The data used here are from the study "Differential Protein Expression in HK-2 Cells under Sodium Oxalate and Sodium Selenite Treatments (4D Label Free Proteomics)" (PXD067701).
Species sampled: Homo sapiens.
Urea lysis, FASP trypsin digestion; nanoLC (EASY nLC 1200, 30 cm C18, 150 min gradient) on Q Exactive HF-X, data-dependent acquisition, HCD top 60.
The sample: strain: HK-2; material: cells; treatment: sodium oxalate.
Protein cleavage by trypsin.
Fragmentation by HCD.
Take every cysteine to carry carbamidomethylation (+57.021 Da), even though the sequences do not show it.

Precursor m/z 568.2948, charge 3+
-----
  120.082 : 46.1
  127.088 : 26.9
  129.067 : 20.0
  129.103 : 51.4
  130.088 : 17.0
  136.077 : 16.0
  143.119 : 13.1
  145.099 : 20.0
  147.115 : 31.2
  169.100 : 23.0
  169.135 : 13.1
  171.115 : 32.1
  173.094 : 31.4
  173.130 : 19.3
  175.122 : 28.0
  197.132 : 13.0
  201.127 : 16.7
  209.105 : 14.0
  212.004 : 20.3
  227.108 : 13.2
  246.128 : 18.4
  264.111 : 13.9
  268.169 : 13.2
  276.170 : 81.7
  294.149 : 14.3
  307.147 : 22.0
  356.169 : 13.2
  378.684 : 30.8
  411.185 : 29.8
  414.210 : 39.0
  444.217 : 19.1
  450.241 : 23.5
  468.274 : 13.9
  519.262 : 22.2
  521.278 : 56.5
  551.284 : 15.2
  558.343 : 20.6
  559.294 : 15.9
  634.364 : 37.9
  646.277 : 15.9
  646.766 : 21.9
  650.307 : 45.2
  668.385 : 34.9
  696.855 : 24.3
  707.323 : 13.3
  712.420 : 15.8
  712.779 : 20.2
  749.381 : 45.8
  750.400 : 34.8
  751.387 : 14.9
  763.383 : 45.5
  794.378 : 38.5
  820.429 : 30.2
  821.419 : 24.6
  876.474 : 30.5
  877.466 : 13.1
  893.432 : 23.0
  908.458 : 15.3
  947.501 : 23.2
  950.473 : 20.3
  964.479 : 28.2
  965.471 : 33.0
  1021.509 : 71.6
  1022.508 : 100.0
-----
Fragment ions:
175.12	y1 +R
276.17	y2 +T
519.26	y4 +QD
650.31	y5 +M
763.38	y6 +L
876.47	y7 +L
947.50	y8 +A
696.86	y12++
378.68	b7++
414.21	b8++ +A
294.15	b3-NH3
Leading candidate: NPVHNGHALLMQDTR
P(correct): 0.99
Modifications: none
Molecular formula: C71H115N25O22S
Bond coverage: 8 of 14
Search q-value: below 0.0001
Source protein: Bifunctional 3'-phosphoadenosine 5'-phosphosulfate synthase 2 (PAPSS2, O95340)
Organism: Homo sapiens
Measured neutral mass: 1701.863 Da
Residues whose order the peaks leave open: N1-V3, H4-H7, Q12-D13